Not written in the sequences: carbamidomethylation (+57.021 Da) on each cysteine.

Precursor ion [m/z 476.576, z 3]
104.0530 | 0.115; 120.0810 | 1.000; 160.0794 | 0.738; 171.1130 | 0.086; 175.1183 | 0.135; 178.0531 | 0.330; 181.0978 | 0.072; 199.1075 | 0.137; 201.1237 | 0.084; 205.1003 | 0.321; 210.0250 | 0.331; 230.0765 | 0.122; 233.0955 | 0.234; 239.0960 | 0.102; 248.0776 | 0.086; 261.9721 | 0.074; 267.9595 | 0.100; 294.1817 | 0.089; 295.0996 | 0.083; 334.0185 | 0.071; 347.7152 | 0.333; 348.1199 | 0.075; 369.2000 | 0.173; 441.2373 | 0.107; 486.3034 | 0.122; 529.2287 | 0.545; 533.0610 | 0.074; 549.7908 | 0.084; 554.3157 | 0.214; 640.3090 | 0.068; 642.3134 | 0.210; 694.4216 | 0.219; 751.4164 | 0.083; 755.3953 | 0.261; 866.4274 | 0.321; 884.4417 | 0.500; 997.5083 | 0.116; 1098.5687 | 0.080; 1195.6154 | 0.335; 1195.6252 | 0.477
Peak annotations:
175.1183	y1 +R
369.2000	y3 +GH
529.2287	y4 +C
642.3134	y5 +I
755.3953	y6 +L
884.4417	y7 +E
997.5083	y8 +I
1098.5687	y9 +T
549.7908	y9(2+)
1195.6252	y10 +P
233.0955	b2 +MT
866.4274	y7-H2O
205.1003	a2
171.1130	internal-TP-CO
181.0978	internal-TP-H2O
199.1075	internal-TP
441.2373	internal-PTIE
554.3157	internal-PTIEL
104.0530	imm M
Peptide: MTPTIELICGHR (firm)
Formula: C60H102N18O18S2
Calculated mass: 1426.7061 Da
Explained intensity: 48%
Bonds covered: 9 of 11
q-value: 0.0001
From protein: Oxygen-insensitive NADPH nitroreductase (nfsA, P17117)
Taxon: Escherichia coli
Residues the ladder does not order: M1-T2, G10-H11

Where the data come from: The sample was sourced from Escherichia coli. Enzymatic digestion was performed using trypsin. Acquisition was done on Q Exactive Plus. The software merged each recognised isotope cluster into one peak at charge 1.